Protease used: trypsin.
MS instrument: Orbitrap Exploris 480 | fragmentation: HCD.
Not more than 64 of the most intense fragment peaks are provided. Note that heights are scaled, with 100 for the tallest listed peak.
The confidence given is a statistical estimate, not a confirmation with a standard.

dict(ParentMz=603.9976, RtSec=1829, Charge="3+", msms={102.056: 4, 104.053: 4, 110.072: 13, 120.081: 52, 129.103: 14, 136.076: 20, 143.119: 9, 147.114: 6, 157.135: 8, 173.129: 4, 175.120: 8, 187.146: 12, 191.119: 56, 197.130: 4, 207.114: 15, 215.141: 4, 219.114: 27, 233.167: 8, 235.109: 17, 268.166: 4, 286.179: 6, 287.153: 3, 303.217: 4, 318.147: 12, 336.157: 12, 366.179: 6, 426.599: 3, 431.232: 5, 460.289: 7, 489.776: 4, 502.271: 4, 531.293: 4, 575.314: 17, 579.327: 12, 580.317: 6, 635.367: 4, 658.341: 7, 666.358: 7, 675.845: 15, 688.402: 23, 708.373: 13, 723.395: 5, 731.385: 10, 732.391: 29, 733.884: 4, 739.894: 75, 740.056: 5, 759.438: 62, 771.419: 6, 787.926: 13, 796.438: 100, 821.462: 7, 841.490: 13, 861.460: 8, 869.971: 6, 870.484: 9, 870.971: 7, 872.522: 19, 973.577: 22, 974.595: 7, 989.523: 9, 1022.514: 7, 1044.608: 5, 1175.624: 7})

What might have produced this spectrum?
AFIFRPEQLEFERK
Probability: 0.99

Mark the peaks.
ion	m/z
imm E	102.056
imm F	120.081
y1-H2O	129.103
y1	147.114
a2	191.119
b2	219.114
y2	303.217
b7++	431.232
y12+++	531.293
y4	579.327
y13+++	580.317
b5	635.367
y10++	666.358
y5	708.373
y11-NH3++	731.385
y11++	739.894
y12-NH3++	787.926
y12++	796.438
y6	821.462
b7	861.460
y13++	869.971
b8	989.523
y9	1175.624
Probable second peptide in the scan: YATIAIDIATR, charge 2, m/z 604.34; its peaks: y1 175.120, b2 235.109, b3 336.157, y4 460.289, y5 575.314, y6 688.402, y7 759.438, y8 872.522, y9 973.577, y10 1044.608